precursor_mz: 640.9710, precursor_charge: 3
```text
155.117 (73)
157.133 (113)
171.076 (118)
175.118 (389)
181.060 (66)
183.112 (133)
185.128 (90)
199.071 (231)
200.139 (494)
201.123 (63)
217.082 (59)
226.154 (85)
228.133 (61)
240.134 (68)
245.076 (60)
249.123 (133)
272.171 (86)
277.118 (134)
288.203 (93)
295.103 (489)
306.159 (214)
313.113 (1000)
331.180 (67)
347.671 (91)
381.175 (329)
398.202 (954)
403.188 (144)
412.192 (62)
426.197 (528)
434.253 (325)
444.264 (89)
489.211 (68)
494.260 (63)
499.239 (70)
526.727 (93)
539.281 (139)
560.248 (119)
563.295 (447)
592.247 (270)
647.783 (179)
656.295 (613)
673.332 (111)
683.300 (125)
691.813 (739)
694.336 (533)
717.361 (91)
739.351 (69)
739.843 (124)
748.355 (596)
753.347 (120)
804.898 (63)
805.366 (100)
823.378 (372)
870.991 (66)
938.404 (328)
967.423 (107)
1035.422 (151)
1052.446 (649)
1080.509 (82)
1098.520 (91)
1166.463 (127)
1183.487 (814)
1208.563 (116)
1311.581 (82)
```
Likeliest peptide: [Gln->pyro-Glu]-QSNILAKMNDEMEKMR, 99%
Mods: cyclisation to pyroglutamate on the N-terminus
Monoisotopic mass: 1919.8903 Da
Explained intensity: 86%
Backbone bonds with an ion: 14 of 15
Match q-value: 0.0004
Stretches of unproven order: Q1-S2
Peak annotations: 157.133 (int(LA-CO)); 171.076 (a2+); 175.118 (y1+); 181.060 (b2-H2O+); 185.128 (int(LA)); 199.071 (b2+); 200.139 (int(AK)); 217.082 (int(DE-CO)); 228.133 (int(NI)); 245.076 (int(DE)); 295.103 (b3-H2O+); 306.159 (y2+); 313.113 (b3+); 331.180 (int(AKM)); 347.671 (y5++); 398.202 (a4+); 403.188 (y6-H2O++); 412.192 (y6++); 426.197 (b4+); 434.253 (y3+); 444.264 (int(LAKM)); 489.211 (int(KMND)); 526.727 (y8++); 539.281 (b5+); 563.295 (y4+); 592.247 (y9++); 647.783 (y10-NH3++); 656.295 (y10++); 683.300 (y11-NH3++); 691.813 (y11++); 694.336 (y5+); 739.351 (y12-H2O++); 739.843 (y12-NH3++); 748.355 (y12++); 804.898 (y13++); 805.366 (y6-H2O+); 823.378 (y6+); 938.404 (y7+); 1035.422 (y8-NH3+); 1052.446 (y8+); 1080.509 (b10-H2O+); 1098.520 (b10+); 1166.463 (y9-NH3+); 1183.487 (y9+); 1311.581 (y10+)

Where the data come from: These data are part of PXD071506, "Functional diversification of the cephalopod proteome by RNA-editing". The study covers Homo sapiens and Doryteuthis pealeii. Digested with trypsin. Fragmentation: HCD; instrument: Orbitrap Exploris 480.